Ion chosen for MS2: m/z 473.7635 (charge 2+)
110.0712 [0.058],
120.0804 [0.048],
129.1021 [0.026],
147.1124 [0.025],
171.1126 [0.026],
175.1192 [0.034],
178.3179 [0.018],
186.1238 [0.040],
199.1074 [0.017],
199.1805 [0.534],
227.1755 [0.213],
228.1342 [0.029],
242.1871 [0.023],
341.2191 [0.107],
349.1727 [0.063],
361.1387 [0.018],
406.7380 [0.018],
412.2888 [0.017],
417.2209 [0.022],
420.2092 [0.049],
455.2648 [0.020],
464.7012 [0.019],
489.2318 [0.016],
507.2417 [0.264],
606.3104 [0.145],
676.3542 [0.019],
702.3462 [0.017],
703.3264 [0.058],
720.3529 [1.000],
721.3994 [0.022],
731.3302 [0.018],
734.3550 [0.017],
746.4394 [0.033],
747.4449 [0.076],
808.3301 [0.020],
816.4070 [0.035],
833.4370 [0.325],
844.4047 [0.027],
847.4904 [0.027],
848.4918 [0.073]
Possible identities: {"ILNVSASDK": "99%"}
Molecular formula: C40H71N11O15; Monoisotopic mass: 945.5131 Da; Error: -0.7 ppm; Precursor neutral mass: 945.512 Da; Peptide ends: one end was not made by the enzyme; Order taken from the database: S7-D8
What each peak is:
110.0712 [0.058] (?),
120.0804 [0.048] (?),
129.1021 [0.026] (y_1-H2O),
147.1124 [0.025] (y_1),
171.1126 [0.026] (?),
175.1192 [0.034] (?),
178.3179 [0.018] (?),
186.1238 [0.040] (?),
199.1074 [0.017] (?),
199.1805 [0.534] (a_2),
227.1755 [0.213] (b_2),
228.1342 [0.029] (int LN),
242.1871 [0.023] (?),
341.2191 [0.107] (b_3),
349.1727 [0.063] (y_3),
361.1387 [0.018] (int SASD),
406.7380 [0.018] (?),
412.2888 [0.017] (?),
417.2209 [0.022] (y_8^2),
420.2092 [0.049] (y_4),
455.2648 [0.020] (?),
464.7012 [0.019] (?),
489.2318 [0.016] (y_5-H2O),
507.2417 [0.264] (y_5),
606.3104 [0.145] (y_6),
676.3542 [0.019] (?),
702.3462 [0.017] (y_7-H2O),
703.3264 [0.058] (y_7-NH3),
720.3529 [1.000] (y_7),
721.3994 [0.022] (?),
731.3302 [0.018] (?),
734.3550 [0.017] (?),
746.4394 [0.033] (?),
747.4449 [0.076] (?),
808.3301 [0.020] (?),
816.4070 [0.035] (y_8-NH3),
833.4370 [0.325] (y_8),
844.4047 [0.027] (?),
847.4904 [0.027] (?),
848.4918 [0.073] (?)

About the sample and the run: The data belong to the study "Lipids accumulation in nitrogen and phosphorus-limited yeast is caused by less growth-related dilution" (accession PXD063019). The study's record names Yarrowia lipolytica and Rhodotorula toruloides. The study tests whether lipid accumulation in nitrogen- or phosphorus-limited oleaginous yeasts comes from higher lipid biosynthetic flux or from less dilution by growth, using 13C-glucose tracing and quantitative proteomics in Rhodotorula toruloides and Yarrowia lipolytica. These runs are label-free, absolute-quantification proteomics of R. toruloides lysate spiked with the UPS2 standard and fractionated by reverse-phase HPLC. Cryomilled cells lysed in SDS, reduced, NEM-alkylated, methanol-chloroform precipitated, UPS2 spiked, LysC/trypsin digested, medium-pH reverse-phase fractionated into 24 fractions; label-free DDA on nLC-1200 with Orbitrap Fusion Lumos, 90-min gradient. The peptides come from proteins digested with trypsin. Ions fragmented via HCD.